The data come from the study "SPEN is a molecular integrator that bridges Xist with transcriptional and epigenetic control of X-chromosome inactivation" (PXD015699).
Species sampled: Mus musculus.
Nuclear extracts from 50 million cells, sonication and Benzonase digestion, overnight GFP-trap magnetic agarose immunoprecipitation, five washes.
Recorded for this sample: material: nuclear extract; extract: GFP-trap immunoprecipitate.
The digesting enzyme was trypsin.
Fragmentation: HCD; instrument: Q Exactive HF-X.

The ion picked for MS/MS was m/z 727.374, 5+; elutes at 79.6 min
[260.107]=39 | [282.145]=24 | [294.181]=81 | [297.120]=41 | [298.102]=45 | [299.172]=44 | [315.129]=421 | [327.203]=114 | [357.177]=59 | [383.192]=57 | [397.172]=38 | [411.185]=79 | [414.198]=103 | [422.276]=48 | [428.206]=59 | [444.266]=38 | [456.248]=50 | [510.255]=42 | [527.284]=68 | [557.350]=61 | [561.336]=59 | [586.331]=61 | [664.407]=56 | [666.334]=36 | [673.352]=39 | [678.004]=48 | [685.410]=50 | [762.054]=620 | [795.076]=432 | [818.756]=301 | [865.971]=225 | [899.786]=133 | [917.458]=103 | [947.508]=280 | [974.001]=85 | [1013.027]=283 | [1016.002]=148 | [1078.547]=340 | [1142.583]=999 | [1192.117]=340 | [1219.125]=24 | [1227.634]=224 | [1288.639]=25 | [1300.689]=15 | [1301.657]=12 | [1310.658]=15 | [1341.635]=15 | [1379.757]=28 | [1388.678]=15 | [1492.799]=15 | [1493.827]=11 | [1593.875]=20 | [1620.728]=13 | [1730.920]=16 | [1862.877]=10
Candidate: KMALIQMGSVEEAVQALIELHNHDLGENHHLR
Confidence: probable
Formula: C156H254N48O48S2; Theoretical neutral mass: 3631.8352 Da; Explained intensity: 10%; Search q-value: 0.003; Species: Mus musculus; Residues the ladder does not order: K1-L4, M7-A13, V14-Q15, I18-H21, N22-R32
Peak annotations: 444.266 b4 | 557.350 b5 | 673.352 y17(3+) | 685.410 b6 | 917.458 y15(2+) | 974.001 y16(2+) | 1013.027 b19-NH3(2+) | 1341.635 y11 | 1388.678 b13
Looks chimeric with: VLNEAVGAMMYHTITLTREDLEKFK, 4+, precursor 728.13. Ions: 294.181 y2 | 327.203 b3 | 422.276 y3 | 456.248 b4 | 527.284 b5 | 664.407 y5 | 1379.757 y11